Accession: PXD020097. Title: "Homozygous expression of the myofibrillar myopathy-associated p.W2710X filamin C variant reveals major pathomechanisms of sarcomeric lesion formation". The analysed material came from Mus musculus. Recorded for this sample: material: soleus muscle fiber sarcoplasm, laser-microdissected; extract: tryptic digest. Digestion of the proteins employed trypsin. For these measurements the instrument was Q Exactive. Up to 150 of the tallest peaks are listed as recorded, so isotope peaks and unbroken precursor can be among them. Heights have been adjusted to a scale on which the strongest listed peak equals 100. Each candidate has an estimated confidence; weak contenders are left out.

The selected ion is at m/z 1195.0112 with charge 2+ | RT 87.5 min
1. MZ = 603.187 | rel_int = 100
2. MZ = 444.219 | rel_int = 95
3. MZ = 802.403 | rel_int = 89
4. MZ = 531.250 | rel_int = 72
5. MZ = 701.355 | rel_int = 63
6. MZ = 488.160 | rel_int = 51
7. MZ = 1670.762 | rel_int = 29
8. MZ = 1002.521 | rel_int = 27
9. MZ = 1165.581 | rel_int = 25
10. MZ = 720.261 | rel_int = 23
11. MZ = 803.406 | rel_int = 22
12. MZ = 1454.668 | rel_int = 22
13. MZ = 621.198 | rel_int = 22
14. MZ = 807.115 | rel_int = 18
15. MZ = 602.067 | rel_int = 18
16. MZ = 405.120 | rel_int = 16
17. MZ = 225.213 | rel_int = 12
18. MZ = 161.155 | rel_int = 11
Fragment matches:
444.219  y4
531.250  y5
701.355  y7
802.403  y8
1002.521  y10
1165.581  y11
405.120  b3
621.198  b5
720.261  b6
488.160  b4-H2O
603.187  b5-H2O
803.406  y8 isotope
Proposed peptide: C[+57.0215]N[-17.0265]FTDVSEC[+57.0215]QYTVTGLSPGDR (0.40)